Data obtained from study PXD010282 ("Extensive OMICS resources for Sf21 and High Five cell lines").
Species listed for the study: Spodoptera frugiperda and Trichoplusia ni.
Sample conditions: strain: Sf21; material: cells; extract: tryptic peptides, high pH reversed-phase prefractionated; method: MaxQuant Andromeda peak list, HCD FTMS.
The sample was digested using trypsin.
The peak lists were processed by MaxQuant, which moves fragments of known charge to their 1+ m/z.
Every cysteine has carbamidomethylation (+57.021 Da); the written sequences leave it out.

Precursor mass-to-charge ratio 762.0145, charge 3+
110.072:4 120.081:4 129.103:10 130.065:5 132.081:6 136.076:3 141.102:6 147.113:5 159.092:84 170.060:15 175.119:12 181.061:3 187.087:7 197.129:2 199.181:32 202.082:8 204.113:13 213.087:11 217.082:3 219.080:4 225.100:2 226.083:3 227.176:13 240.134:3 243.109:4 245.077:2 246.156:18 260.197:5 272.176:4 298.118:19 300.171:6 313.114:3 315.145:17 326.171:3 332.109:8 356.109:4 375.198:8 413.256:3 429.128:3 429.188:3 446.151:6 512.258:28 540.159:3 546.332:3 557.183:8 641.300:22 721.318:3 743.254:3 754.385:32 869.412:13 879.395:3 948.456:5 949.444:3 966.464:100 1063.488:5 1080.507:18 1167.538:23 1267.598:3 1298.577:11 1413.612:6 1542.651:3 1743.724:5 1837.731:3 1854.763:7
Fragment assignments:
175.119	y1 +R
246.156	y2 +A
375.198	y3 +E
512.258	y4 +H
641.300	y5 +E
754.385	y6 +I
869.412	y7 +D
966.464	y8 +P
1080.507	y9 +N
1167.538	y10 +S
1298.577	y11 +M
1413.612	y12 +D
1542.651	y13 +E
1743.724	y15 +NS
227.176	b2 +IL
413.256	b3 +W
948.456	y8-H2O
949.444	y8-NH3
1063.488	y9-NH3
1854.763	y16-NH3
199.181	a2
202.082	internal-NS
213.087	internal-PD
217.082	internal-SE
219.080	internal-MS
243.109	internal-QN
245.077	internal-ED
272.176	internal-LW-CO
300.171	internal-LW
315.145	internal-WQ
326.171	internal-PDI
332.109	internal-SED
429.188	internal-WQN
446.151	internal-NSED
721.318	internal-PDIEHE
110.072	Imm-H
159.092	Imm-W
Top candidate: ILWQNSEDMSNPDIEHEAR (very strong)
Molecular formula: C96H146N28O35S | Error: -0.4 ppm | Explained intensity: 78% | Bonds covered: 16 of 18 | Precursor neutral mass: 2283.022 Da | Order not fixed by the main ion series: N5-S6